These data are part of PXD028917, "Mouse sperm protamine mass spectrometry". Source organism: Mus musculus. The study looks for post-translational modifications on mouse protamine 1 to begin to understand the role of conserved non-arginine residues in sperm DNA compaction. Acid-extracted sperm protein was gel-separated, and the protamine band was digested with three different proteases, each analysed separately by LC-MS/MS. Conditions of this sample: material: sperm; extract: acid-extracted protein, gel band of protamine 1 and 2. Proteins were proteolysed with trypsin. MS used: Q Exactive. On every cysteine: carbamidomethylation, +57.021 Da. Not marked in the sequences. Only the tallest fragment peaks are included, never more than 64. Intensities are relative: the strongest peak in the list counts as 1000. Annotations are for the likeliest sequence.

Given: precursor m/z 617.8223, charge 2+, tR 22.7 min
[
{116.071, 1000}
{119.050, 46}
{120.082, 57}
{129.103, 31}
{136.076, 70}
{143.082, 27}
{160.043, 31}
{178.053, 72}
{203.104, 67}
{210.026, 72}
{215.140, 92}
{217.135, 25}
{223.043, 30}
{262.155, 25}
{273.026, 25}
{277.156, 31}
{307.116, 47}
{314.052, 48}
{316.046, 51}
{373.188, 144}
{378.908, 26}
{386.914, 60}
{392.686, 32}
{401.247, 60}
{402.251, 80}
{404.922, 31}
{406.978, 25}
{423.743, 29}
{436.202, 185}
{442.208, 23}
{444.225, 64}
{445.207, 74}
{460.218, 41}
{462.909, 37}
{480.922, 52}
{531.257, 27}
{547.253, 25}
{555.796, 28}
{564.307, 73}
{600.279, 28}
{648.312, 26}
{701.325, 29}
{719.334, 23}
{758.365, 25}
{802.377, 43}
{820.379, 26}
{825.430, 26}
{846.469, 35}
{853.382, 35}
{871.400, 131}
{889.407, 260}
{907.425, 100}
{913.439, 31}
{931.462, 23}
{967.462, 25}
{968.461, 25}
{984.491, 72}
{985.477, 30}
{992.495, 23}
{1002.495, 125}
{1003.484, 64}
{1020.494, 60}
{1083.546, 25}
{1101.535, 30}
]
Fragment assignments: 116.071 [y1], 120.082 [imm F], 203.104 [int(TT)], 215.140 [y2], 373.188 [int(PFQ)], 444.225 [b4], 460.218 [int(PFQS)], 531.257 [b5], 547.253 [int(PFQSS)], 600.279 [b6-H2O], 701.325 [b7-H2O], 719.334 [b7], 802.377 [b8-H2O], 820.379 [b8], 889.407 [b9-H2O], 907.425 [b9], 1002.495 [b10-H2O], 1003.484 [b10-NH3], 1020.494 [b10]
Potential peptides:
1) APFQSSTTSLVP, probability 0.99
Modifications: none | Molecular formula: C55H87N13O19 | Precursor mass error: +4.8 ppm | Explained intensity: 53% | Cleavages seen: 7 of 11 | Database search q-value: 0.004 | Peptide ends: one end was not made by the enzyme | Residues whose order the peaks leave open: A1-Q4, S6-T7